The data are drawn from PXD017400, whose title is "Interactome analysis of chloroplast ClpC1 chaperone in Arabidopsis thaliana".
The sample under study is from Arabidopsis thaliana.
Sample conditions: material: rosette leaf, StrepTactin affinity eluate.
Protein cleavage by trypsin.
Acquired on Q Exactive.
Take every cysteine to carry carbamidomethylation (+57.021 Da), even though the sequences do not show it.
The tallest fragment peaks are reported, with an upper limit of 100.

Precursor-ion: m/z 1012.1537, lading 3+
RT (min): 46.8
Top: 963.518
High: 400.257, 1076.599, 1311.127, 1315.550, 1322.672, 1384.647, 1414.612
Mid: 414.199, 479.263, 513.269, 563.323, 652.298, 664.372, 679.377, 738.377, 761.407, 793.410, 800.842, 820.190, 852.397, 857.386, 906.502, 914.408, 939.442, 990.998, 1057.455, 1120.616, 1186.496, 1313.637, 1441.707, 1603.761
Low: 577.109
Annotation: y4 at 400.257 | y5 +Y at 563.323 | y6 +T at 664.372 | y7 +E at 793.410 | y8 +L at 906.502 | y9 +G at 963.518 | y10 +L at 1076.599 | y12 +DM at 1322.672 | y23++ at 1311.127 | b4 at 414.199 | b5 +V at 513.269 | b16++ at 914.408 | b9-H2O at 939.442
Best match: N(+0.98)NAIVCNIGHFDNEIDMLGLETYPGVK (50%); else NN(+0.98)AIVCNIGHFDNEIDMLGLETYPGVK (40%)
Measured neutral mass: 3033.439 Da